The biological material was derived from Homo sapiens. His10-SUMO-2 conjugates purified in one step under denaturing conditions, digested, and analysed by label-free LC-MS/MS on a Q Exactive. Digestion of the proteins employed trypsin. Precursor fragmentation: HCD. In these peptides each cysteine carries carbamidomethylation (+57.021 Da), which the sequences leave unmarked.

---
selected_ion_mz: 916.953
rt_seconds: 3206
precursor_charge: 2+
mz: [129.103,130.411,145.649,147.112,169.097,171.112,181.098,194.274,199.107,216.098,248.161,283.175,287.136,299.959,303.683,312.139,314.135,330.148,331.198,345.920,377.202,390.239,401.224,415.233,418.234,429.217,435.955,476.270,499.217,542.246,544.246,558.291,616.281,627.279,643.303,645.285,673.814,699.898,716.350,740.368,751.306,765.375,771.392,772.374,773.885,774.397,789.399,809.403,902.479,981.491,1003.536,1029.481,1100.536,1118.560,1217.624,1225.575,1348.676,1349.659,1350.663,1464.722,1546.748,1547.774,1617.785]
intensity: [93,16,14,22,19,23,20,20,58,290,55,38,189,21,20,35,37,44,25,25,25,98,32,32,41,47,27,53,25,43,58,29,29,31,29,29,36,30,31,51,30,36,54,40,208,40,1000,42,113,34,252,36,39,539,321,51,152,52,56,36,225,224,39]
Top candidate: SQAPTMVDTIPSEVETK
Estimated confidence: confident
Chemical formula: C77H129N19O30S
Monoisotopic mass: 1831.8873 Da
Explained intensity: 78%
Bonds covered: 12 of 16
Source protein: PWWP domain-containing DNA repair factor 3B (PWWP3B, Q5H9M0)
Protein positions: 169-185
Organism: Homo sapiens
Neutral mass: 1831.891 Da
Order not fixed by the main ion series: S1-Q2, P4-T5, P11-E13
Identified fragments:
147.112	y1
248.161	y2
377.202	y3
476.270	y4
789.399	y7
902.479	y8
1003.536	y9
1118.560	y10
1217.624	y11
1348.676	y12
1546.748	y14
773.885	y14(2+)
1617.785	y15
809.403	y15(2+)
216.098	b2
287.136	b3
616.281	b6
129.103	y1-H2O
771.392	y7-H2O
772.374	y7-NH3
1100.536	y10-H2O
716.350	y13-H2O(2+)
765.375	y14-NH3(2+)
169.097	AP internal
171.112	PT-CO internal
181.098	PT-H2O internal
199.107	PT internal
312.139	PTM-H2O internal
314.135	PSE internal
330.148	PTM internal
429.217	PTMV internal
542.246	PSEVE internal
544.246	PTMVD internal